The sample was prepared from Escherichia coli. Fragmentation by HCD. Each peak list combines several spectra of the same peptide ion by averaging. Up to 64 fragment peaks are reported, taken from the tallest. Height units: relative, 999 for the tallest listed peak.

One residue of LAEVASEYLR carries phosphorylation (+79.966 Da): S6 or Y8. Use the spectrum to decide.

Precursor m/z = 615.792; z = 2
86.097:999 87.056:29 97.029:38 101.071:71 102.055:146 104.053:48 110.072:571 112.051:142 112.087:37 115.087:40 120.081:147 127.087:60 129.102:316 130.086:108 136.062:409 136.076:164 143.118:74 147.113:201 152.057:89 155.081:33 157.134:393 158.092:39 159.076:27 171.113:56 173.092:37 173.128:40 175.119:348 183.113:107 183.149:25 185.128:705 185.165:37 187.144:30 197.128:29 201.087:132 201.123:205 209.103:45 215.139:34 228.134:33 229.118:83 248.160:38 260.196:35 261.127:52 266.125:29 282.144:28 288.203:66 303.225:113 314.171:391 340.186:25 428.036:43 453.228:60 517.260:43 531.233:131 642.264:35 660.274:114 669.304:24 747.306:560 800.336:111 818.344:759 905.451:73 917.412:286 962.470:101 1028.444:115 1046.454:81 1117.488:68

site: Y8 | peptide: LAEVASEY[Phospho]LR. The assignment to Y8 agrees with y3 at 531.233 and y4 at 660.274, while the assignment to S6 does not.

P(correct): 99%
Matched peaks:
86.097: immonium L/I
102.055: immonium E
112.087: immonium R-NH3
136.076: immonium Y
143.118: internal VA-CO
157.134: a2
158.092: y1-NH3
159.076: internal AS
171.113: internal VA
173.092: internal AE-CO
175.119: y1
185.128: b2
201.087: internal AE
201.123: internal EV-CO
229.118: internal EV
288.203: y2
314.171: b3
531.233: y3
642.264: y4-H2O
660.274: y4
747.306: y5
800.336: y6-H2O
818.344: y6
917.412: y7
1028.444: y8-H2O
1046.454: y8
1117.488: y9